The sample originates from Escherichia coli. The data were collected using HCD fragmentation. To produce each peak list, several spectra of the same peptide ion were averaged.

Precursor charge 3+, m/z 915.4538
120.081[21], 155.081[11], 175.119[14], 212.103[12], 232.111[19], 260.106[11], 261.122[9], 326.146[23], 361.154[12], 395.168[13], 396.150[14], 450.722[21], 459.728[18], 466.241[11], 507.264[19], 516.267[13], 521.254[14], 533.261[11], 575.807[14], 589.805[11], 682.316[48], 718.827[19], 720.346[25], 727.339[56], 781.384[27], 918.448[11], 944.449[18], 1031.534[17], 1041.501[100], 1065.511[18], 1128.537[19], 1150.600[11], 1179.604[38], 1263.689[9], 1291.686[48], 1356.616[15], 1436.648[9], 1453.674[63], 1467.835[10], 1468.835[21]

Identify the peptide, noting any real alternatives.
{"IPAWDHPTLFIPGGNSPYVSEQYR": "very high"}

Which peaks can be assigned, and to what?
1041.501 y8; 1453.674 y13; 727.339 y13²⁺; 1291.686 b11; 682.316 y5; 781.384 y6; 720.346 b6; 326.146 internal-PGGN; 450.722 b8-H2O²⁺; 120.081 imm F; 718.827 y13-NH3²⁺; 1128.537 y9; 507.264 b9-H2O²⁺; 459.728 b8²⁺; 944.449 y7; 1031.534 b9; 1356.616 y12; 521.254 y8²⁺; 175.119 y1; 516.267 b9²⁺; 212.103 internal-PGG; 589.805 b10²⁺; 466.241 y3; 918.448 b8; 155.081 internal-PG; 261.122 internal-PY; 1263.689 a11; 1436.648 y13-NH3

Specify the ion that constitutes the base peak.
The ion observed at m/z 1041.501 is y8. It represents the last 8 residues (PYVSEQYR), charge 1+.

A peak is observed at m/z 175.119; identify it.
m/z 175.119 is labelled y1, which refers to the last residue (R), charge 1+.

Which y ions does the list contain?
y1, y3, y5, y6, y7, y8, y9, y12 and y13.